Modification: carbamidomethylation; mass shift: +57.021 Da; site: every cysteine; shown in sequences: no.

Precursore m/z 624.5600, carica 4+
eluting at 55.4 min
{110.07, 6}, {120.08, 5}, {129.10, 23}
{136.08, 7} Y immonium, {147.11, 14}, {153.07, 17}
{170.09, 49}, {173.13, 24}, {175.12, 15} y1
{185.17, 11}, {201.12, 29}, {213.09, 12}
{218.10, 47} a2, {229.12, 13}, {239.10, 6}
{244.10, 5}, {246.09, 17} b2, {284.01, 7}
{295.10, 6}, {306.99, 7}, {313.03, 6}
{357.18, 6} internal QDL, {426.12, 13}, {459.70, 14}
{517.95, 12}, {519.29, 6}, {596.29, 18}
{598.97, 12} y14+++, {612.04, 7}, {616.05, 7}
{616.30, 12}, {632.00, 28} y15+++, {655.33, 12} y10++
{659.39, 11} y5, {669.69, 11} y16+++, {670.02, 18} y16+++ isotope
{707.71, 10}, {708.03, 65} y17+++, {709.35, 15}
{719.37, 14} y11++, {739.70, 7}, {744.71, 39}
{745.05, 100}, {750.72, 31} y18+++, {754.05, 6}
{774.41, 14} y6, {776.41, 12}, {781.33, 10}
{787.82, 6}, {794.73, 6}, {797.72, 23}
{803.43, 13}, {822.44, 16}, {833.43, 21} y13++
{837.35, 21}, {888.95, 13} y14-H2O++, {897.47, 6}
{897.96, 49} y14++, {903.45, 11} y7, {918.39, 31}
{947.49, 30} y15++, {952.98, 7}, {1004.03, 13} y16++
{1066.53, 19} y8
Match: NMQDLVEDLKN[Deamidated]KYEDEINKR (confidence 0.99)
Mass error: +4.0 ppm
Intensity explained: 41%
Bond coverage: 13 of 19
Precursor neutral mass: 2494.211 Da
Residues the ladder does not order: N1-M2, D8-L9, N11-K12, E16-K19

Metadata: The sample under study is from Homo sapiens. Proteins were proteolysed with trypsin. Fragmentation was done with HCD.